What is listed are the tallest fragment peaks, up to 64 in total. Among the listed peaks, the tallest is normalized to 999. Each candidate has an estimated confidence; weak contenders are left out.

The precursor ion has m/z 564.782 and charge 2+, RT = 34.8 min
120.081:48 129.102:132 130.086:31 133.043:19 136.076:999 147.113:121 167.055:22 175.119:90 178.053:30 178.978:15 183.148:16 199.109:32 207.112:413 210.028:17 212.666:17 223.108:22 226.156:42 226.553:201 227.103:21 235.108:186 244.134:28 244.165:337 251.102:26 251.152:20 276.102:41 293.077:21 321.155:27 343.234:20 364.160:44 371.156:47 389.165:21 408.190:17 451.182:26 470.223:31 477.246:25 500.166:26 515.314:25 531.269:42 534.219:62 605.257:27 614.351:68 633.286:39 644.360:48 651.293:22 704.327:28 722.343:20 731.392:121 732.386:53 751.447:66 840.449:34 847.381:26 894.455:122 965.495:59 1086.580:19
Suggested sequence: YAYSEATVPK
Certainty: 99%
Mods: none
Chemical formula: C52H77N11O17
Monoisotopic mass: 1127.5499 Da
Matched intensity: 67%
Bond coverage: 8 of 9
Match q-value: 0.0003
Protein match: Methylmalonyl-CoA carboxyltransferase (CBS1_05640, A0AAE5XBQ1)
Location: 384-393
Organism: Fervidobacterium changbaicum
Measured neutral mass: 1127.549 Da
Residues the ladder does not order: A6-T7
Matched peaks:
147.113  y1
244.165  y2
343.234  y3
515.314  y5
644.360  y6
731.392  y7
894.455  y8
965.495  y9
235.108  b2
129.102  y1-H2O
130.086  y1-NH3
226.156  y2-H2O
207.112  a2
223.108  YS-CO internal
251.102  YS internal
389.165  SEAT internal
451.182  AYSE internal
136.076  imm(Y)

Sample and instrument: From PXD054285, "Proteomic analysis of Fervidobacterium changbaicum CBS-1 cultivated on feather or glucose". Derived from Fervidobacterium changbaicum. Digestion was done with trypsin. The measurements were made on Orbitrap Exploris 480.